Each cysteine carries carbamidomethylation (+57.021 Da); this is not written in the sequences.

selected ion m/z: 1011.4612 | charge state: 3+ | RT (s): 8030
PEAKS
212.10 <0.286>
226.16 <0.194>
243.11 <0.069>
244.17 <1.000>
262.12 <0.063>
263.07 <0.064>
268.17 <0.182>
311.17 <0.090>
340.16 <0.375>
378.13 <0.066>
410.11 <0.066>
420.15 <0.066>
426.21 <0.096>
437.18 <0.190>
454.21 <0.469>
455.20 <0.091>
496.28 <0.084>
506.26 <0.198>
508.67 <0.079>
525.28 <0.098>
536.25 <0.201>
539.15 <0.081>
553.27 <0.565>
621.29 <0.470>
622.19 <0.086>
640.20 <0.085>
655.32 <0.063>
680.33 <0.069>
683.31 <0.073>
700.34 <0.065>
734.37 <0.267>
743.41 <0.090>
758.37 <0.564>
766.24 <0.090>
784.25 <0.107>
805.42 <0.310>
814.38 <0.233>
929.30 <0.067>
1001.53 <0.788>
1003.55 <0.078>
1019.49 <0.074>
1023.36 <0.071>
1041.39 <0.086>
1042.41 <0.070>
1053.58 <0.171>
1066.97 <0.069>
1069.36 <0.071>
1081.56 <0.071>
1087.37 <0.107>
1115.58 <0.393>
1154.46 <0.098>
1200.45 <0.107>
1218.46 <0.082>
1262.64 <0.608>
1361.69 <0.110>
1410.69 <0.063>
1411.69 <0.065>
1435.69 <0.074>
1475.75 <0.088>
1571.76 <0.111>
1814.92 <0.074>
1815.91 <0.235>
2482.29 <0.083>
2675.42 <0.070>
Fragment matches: 244.17 (y2 +PK) | 506.26 (y4 +FD) | 621.29 (y5 +D) | 734.37 (y6 +I) | 805.42 (y7 +A) | 1001.53 (y9 +PV) | 1115.58 (y10 +N) | 1262.64 (y11 +F) | 1361.69 (y12 +V) | 1475.75 (y13 +N) | 1814.92 (y16 +PNQ) | 263.07 (b2 +M(ox)D) | 410.11 (b3 +M(ox)) | 539.15 (b4 +E) | 640.20 (b5 +T) | 784.25 (b7 +GS) | 1218.46 (b11) | 226.16 (y2-H2O) | 622.19 (b5-H2O) | 766.24 (b7-H2O) | 929.30 (b8-H2O) | 1041.39 (b10-CH4SO) | 1087.37 (b10-H2O) | 1154.46 (b11-CH4SO) | 1200.45 (b11-H2O) | 212.10 (PN internal) | 243.11 (NQ internal) | 262.12 (FN internal) | 268.17 (PVA internal) | 311.17 (NPV internal) | 340.16 (PNQ internal) | 378.13 (M(ox)ET internal) | 454.21 (PNQN internal) | 496.28 (PVAID internal) | 553.27 (PNQNV internal) | 700.34 (PNQNVF internal)
Putative peptide: M(ox)DM(ox)ETGSYSAIPNQNVFNPVAIDFDPK (prob. 99%)
Mods: oxidation on M1 and oxidation on M3
Formula: C132H198N32O46S2
Calculated mass: 3031.3579 Da
Observed mass: 3031.362 Da
Order not shown by the fragments: M1-D2, G6-S7, Y8-I11, P12-Q14, P19-V20, F24-D25, P26-K27

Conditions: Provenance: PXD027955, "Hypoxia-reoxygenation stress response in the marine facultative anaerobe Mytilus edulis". Sample from Mytilus edulis. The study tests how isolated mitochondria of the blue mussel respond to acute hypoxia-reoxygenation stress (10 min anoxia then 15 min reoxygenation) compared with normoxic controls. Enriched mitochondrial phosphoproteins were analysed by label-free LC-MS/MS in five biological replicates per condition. The sample: material: digestive gland mitochondria; extract: phosphoprotein enrichment; treatment: normoxic control. Peptides were generated by digestion with trypsin. The instrument was Q Exactive.